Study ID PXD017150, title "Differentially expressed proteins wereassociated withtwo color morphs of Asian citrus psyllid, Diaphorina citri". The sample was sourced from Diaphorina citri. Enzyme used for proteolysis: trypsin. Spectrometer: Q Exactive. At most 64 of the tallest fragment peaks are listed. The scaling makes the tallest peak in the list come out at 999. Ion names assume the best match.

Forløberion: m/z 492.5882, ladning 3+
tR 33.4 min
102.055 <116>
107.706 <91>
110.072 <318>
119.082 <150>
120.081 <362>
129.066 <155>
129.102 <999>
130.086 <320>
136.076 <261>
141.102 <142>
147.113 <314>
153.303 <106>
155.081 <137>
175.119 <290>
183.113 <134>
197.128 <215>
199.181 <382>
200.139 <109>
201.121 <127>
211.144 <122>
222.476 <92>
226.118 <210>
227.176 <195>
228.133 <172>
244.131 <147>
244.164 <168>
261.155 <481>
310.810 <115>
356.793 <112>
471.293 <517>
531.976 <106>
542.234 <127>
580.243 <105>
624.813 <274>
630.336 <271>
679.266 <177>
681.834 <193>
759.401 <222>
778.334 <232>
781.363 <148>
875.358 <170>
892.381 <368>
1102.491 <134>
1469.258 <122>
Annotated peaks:
mz,ion
147.113,y1
261.155,y2
471.293,y4
624.813,y10^2
681.834,y11^2
228.133,b2
129.102,y1-H2O
130.086,y1-NH3
244.131,y2-NH3
200.139,a2
102.055,immonium E
136.076,immonium Y
Candidate: LNVDRYEDPLNK [strong]
Mods: none | Formula: C64H102N18O22 | Calculated monoisotopic mass: 1474.7416 Da | Precursor mass error: +0.8 ppm | Matched intensity: 40% | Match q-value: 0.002 | Organism: Diaphorina citri | Precursor neutral mass: 1474.743 Da | Residues whose order the peaks leave open: V3-D8, P9-L10